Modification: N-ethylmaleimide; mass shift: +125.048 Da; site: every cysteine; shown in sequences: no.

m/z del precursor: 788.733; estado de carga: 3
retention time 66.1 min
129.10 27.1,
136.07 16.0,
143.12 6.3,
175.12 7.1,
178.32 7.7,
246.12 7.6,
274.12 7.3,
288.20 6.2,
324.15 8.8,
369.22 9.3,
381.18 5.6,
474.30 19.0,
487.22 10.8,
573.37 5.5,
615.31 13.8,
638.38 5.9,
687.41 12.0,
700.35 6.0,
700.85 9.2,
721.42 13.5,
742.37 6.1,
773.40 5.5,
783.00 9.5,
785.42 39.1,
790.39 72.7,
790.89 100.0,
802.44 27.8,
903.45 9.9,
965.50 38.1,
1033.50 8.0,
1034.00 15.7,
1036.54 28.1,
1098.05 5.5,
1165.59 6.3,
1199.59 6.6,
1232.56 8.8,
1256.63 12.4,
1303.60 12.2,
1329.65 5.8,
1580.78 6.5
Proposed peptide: GIKPELM[Oxidation]PPEGYAYDNVSVLR [very strong, 99%]
Calculated mass: 2363.1831 Da
Matched intensity: 77%
Bonds covered: 13 of 20
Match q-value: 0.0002
Neutral mass: 2363.177 Da
Stretches of unproven order: G1-K3, P4-L6, P8-E10, S18-V19
Peak identities:
175.12	y1
288.20	y2
474.30	y4
573.37	y5
687.41	y6
802.44	y7
965.50	y8
1036.54	y9
1199.59	y10
1256.63	y11
790.39	y14++
1033.50	y18++
638.38	b6
785.42	b7
1165.59	b11
700.35	b13++
721.42	b7-CH4SO
143.12	a2
324.15	internal PPE
381.18	internal PPEG
487.22	internal PELM[Oxidation]
136.07	immonium Y
700.85	b13++ M+1
790.89	y14++ M+1
1034.00	y18++ M+1

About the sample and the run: Organisms in this study: Yarrowia lipolytica and Rhodotorula toruloides. Experimental condition: strain: IFO0880; material: cells; method: label-free data-dependent acquisition, Orbitrap Fusion Lumos. Digestion was done with trypsin. Fragmentation was carried out by HCD.